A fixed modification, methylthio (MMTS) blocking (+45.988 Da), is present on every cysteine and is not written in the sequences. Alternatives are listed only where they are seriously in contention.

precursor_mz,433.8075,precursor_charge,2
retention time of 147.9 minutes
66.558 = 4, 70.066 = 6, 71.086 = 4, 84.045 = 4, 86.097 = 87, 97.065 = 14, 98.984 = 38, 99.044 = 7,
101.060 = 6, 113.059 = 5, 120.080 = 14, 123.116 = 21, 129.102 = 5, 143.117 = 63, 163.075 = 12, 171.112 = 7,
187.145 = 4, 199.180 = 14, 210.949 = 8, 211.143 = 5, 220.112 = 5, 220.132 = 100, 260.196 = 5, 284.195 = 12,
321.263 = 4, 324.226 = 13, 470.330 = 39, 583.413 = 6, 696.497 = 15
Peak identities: immonium P (70.066), immonium L/I (86.097), y1-H2O (129.102), a2 (143.117), b2 (171.112), int LP (211.143), y2 (260.196), b3 (284.195), int LLP (324.226), y4 (470.330), y5 (583.413), y6 (696.497)
Assignment: GLLLPLLK, 98%
Modified residues: none; Elemental formula: C43H79N9O9; Precursor error: +0.4 ppm; Share of listed intensity explained: 50%; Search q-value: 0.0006; Neutral mass: 865.600 Da

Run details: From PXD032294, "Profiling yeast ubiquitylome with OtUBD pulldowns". Sample organism: Saccharomyces cerevisiae. Sample conditions: material: whole cell lysate, affinity pulldown eluate; medium: YPD; time: mid-exponential phase. Digestion was done with trypsin. Analysis was carried out on Q Exactive.